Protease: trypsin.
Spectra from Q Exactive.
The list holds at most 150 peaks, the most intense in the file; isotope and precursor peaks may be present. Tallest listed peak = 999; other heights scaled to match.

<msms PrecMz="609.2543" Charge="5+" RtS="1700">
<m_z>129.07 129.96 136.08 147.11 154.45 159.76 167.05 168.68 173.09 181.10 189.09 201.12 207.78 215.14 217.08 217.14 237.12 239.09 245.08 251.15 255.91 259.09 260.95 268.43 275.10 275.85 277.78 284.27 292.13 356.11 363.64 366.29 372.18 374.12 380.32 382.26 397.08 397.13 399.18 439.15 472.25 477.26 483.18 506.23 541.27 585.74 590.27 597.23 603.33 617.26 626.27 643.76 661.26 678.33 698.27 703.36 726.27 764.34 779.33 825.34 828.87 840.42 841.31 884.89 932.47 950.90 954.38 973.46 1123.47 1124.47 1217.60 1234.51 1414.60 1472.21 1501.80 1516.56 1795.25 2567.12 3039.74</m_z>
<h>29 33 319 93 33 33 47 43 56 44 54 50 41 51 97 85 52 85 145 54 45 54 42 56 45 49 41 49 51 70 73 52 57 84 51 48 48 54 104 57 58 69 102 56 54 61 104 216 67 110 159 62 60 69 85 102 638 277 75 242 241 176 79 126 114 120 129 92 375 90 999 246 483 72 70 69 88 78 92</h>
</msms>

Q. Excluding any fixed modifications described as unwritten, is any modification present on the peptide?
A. No, none.

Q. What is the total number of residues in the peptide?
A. A total of 25 residues.

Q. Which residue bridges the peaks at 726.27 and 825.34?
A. Delta = 99.07; match: valine (V) (residue mass 99.07).

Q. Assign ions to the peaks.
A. 147.11 y1; 541.27 y4; 181.10 y4^3; 678.33 y5; 1123.47 y9; 626.27 y10^2; 1414.60 y11; 764.34 y12^2; 828.87 y13^2; 950.90 y15^2; 217.08 b2; 483.18 b4; 597.23 b5; 726.27 b6; 363.64 b6^2; 825.34 b7; 954.38 b8; 1234.51 y10-17; 617.26 y10-18^2; 189.09 a2; 698.27 a6; 245.08 int DE; 259.09 int EE; 292.13 int YQ; 356.11 int DEE-18; 372.18 int EEI; 374.12 int DEE; 136.08 imm. Y; 1124.47 y9 13C

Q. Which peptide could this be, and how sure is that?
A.
#1 DTHENEVESTDEEIYQSEDNHQEHK (0.99)

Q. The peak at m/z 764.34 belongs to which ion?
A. m/z: 764.34 | Ion: y12^2 | Description: the last 12 residues (IYQSEDNHQEHK), charge 2+